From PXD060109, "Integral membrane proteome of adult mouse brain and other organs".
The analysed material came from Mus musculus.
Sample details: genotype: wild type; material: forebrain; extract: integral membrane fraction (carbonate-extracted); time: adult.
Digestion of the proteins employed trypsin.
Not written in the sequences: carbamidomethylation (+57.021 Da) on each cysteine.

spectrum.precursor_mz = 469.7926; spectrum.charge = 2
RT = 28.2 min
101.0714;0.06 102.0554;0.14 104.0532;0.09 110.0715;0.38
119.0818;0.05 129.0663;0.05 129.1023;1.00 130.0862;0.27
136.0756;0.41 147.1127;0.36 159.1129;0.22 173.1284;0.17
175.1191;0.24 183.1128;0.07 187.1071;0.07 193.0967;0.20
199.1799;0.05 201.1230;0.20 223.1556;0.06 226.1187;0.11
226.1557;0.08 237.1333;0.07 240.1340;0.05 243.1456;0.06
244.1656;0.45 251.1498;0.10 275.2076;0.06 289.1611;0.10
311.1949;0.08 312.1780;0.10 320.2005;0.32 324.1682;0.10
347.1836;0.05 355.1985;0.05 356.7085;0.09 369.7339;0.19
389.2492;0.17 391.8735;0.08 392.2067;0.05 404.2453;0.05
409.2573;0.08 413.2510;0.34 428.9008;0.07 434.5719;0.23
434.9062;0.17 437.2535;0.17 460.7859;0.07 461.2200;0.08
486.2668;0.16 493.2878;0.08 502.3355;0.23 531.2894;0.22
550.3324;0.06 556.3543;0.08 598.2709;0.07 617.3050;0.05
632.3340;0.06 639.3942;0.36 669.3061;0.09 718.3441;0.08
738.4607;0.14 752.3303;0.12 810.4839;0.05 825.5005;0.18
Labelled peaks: 147.1127 y1; 275.2076 y2; 389.2492 y3; 502.3355 y4; 639.3942 y5; 320.2005 y5 2+; 738.4607 y6; 369.7339 y6 2+; 825.5005 y7; 413.2510 y7 2+; 201.1230 b2; 437.2535 b4; 550.3324 b5; 129.1023 y1-H2O; 130.0862 y1-NH3; 404.2453 y7-H2O 2+; 183.1128 b2-H2O; 173.1284 a2; 409.2573 a4; 460.7859 p-H2O 2+; 324.1682 int. SVH; 493.2878 int. HINK; 110.0715 H immonium
Assignment: LSVHINKK
Est. probability: 0.99
Close rivals: -
PTMs: none | Elemental formula: C42H75N13O11 | Calculated monoisotopic mass: 937.5709 Da | Error: -0.3 ppm | Explained intensity: 52% | Backbone bonds with an ion: 7 of 7 | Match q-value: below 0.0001 | Species: Mus musculus | Neutral mass: 937.571 Da | Order not shown by the fragments: none